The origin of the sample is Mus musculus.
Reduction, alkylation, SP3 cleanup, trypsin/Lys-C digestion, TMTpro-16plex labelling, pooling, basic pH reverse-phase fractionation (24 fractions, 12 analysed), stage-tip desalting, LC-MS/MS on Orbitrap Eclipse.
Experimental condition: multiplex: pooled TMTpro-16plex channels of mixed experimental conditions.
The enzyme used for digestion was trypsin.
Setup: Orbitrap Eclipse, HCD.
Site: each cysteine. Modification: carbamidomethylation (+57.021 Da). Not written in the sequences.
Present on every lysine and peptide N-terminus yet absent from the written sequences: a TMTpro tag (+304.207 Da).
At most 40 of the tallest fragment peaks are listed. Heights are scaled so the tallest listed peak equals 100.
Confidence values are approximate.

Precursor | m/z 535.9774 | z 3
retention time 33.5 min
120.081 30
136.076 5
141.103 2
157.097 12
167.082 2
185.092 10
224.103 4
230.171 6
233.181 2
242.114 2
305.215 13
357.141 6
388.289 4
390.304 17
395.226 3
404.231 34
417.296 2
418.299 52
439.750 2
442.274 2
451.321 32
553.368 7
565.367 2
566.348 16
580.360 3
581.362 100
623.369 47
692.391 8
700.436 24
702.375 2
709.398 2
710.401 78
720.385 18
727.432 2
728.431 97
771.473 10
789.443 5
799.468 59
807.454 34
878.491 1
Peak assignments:
451.321	y1
566.348	y2
623.369	y3
710.401	y4
807.454	y5
404.231	y5(2+)
878.491	y6
439.750	y6(2+)
418.299	b1
581.362	b2
728.431	b3
799.468	b4
692.391	y4-H2O
789.443	y5-H2O
395.226	y5-H2O(2+)
390.304	a1
553.368	a2
700.436	a3
771.473	a4
157.097	int PS-CO
167.082	int PS-H2O
185.092	int PS
224.103	int PSG-H2O
242.114	int PSG
357.141	int PSGD
120.081	Imm-F
136.076	Imm-Y
305.215	tag ion
Candidate peptides:
1) IYFAPSGDK	99%
PTMs: only the fixed ones; Calculated monoisotopic mass: 1604.9059 Da; Bond coverage: 8 of 8; From protein: Protein disulfide-isomerase A4 (Pdia4, P08003); Residues: 596-604; Termini: one end was not made by the enzyme; Stretches of unproven order: none